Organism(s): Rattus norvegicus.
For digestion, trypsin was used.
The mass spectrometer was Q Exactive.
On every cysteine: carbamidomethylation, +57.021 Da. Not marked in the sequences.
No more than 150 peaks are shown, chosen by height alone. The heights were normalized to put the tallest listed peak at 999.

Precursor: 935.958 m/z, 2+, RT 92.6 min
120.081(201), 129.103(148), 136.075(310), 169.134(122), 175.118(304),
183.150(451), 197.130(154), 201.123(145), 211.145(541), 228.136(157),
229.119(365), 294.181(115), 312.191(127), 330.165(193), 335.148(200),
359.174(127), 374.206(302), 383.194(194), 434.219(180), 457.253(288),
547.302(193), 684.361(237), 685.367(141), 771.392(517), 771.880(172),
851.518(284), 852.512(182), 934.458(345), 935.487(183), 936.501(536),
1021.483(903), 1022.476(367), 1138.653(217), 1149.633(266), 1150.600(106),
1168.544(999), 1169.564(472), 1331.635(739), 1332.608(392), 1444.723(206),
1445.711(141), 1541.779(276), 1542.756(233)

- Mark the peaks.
  175.118 [y1]; 335.148 [y2]; 434.219 [y3]; 547.302 [y4]; 684.361 [y5]; 771.392 [y6]; 1021.483 [y8]; 1168.544 [y9]; 1331.635 [y10]; 1444.723 [y11]; 1541.779 [y12]; 229.119 [b2]; 330.165 [b3]; 1169.564 [b10-18]; 201.123 [a2]; 183.150 [int(PL-28)]; 211.145 [int(PL)]; 294.181 [int(TPL-18)]; 312.191 [int(TPL)]; 374.206 [int(PLY)]; 120.081 [imm. F]; 136.075 [imm. Y]; 685.367 [y5 isotope]

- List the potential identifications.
  LDTPLYFSYSHLVCR, confident

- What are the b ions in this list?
  b2 and b3.

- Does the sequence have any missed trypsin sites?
  The peptide contains none.

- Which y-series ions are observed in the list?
  y1, y2, y3, y4, y5, y6, y8, y9, y10, y11 and y12.